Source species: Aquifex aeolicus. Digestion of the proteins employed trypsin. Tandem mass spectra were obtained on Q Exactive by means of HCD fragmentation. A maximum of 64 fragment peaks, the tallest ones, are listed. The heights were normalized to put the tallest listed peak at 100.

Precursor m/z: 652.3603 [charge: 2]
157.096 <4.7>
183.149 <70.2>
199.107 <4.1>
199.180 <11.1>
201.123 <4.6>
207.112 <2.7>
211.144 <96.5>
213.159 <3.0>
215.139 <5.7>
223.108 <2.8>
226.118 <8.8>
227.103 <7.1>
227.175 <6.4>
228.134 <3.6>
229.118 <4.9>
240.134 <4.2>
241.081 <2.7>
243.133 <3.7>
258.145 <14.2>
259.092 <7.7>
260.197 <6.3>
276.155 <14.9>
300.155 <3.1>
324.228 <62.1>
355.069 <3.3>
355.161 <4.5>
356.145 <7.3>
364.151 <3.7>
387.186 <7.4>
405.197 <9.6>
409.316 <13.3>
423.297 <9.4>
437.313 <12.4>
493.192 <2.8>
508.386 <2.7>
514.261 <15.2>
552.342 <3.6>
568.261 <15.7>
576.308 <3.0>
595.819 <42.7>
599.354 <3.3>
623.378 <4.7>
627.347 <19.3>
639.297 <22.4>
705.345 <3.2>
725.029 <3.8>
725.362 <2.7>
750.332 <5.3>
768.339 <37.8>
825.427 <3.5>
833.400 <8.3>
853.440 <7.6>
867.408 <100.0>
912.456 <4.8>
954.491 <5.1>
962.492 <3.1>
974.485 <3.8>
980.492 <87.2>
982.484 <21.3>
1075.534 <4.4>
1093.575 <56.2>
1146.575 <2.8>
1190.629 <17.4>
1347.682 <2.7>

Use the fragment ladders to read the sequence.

Precursor (2+) at m/z 652.3603: neutral mass 1302.706 Da.

y fragments, read from the C-terminus, starting with one water and one proton (19.018):
y2 276.155: +257.137 = a gap consistent with E + K, or R + T
y3 405.197: +129.042 = E
y4 568.261: +163.064 = Y
y5 639.297: +71.036 = A
y6 768.339: +129.042 = E
y7 867.408: +99.069 = V
y8 980.492: +113.084 = L/I
y9 1093.575: +113.083 = L/I
y10 1190.629: +97.054 = P
MH+ minus the last y ion: 113.08 = L/I

The b series goes from the N-terminus, and its starting value is a proton (1.007):
b2 211.144: +210.137 = a gap consistent with L/I + P
b3 324.228: +113.084 = L/I
b4 437.313: +113.085 = L/I

Combined: LPLLVEAYE(257.137 Da). These steps give only the mass of each gap. Leu and Ile weigh the same, so both are written L.

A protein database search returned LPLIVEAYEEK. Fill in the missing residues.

- EK: calculated 257.138, observed 257.137
The peptide's calculated mass is 1302.707 Da.

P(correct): 99%
Peak assignments: 183.149 [a2], 199.180 [int LI-CO], 201.123 [int VE-CO], 211.144 [b2], 213.159 [int IV], 227.175 [int LI], 229.118 [int VE], 241.081 [int EE-H2O], 258.145 [y2-H2O], 259.092 [int EE], 276.155 [y2], 300.155 [int VEA], 324.228 [b3], 364.151 [int EAY], 387.186 [y3-H2O], 405.197 [y3], 409.316 [a4], 423.297 [int PLIV], 437.313 [b4], 493.192 [int EAYE], 552.342 [int PLIVE], 568.261 [y4], 595.819 [y10(2+)], 623.378 [int PLIVEA], 639.297 [y5], 750.332 [y6-H2O], 768.339 [y6], 867.408 [y7], 980.492 [y8], 1093.575 [y9], 1190.629 [y10]